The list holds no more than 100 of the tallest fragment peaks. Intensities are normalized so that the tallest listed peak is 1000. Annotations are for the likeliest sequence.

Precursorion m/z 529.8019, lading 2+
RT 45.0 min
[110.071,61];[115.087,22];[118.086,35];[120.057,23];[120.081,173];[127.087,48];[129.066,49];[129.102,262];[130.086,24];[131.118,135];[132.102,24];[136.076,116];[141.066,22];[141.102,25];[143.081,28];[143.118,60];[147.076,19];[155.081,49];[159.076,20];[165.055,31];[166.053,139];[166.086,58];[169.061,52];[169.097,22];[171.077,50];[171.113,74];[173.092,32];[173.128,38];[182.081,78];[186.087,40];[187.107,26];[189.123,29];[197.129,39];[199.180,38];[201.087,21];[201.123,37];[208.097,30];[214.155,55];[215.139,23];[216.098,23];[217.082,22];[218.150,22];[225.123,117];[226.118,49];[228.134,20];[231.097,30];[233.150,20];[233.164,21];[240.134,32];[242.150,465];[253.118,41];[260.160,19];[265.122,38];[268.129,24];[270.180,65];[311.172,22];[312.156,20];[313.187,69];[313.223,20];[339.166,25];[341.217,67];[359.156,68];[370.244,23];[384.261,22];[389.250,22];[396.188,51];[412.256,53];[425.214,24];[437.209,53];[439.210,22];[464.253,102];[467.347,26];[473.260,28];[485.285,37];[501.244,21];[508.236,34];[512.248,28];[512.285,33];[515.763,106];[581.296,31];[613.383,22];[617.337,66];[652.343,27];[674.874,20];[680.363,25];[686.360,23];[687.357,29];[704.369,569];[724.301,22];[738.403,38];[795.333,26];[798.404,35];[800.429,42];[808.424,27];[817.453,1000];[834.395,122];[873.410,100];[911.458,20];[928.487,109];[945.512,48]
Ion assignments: y1+ at 132.10 | IS-CO internal at 173.13 | IS internal at 201.12 | a2+ at 214.16 | y2-H2O+ at 215.14 | b2-NH3+ at 225.12 | y2+ at 233.15 | b2+ at 242.15 | y3+ at 389.25 | b8++ at 464.25 | y8++ at 473.26 | y4-H2O+ at 485.29 | y5+ at 617.34 | b6-H2O+ at 652.34 | y6-H2O+ at 686.36 | y6+ at 704.37 | y7-NH3+ at 800.43 | y7+ at 817.45 | y8-NH3+ at 928.49 | y8+ at 945.51
ID: LQISNNRTL
Confidence: 99%
Modifications: none
Elemental formula: C44H79N15O15
Calculated mass: 1057.5880 Da
Mass error: +1.2 ppm
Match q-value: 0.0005
Source protein: Desmoplakin (DSP, P15924)
Residues: 1756-1764
Organism: Homo sapiens
Neutral mass: 1057.589 Da
Residues whose order the peaks leave open: none

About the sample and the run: Organism of origin: Homo sapiens. Sample details: extract: HLA-I bound peptides (immunoprecipitation). Keep in mind that nobody digested this sample with a protease before measuring it. Acquisition: HCD on Orbitrap Fusion Lumos.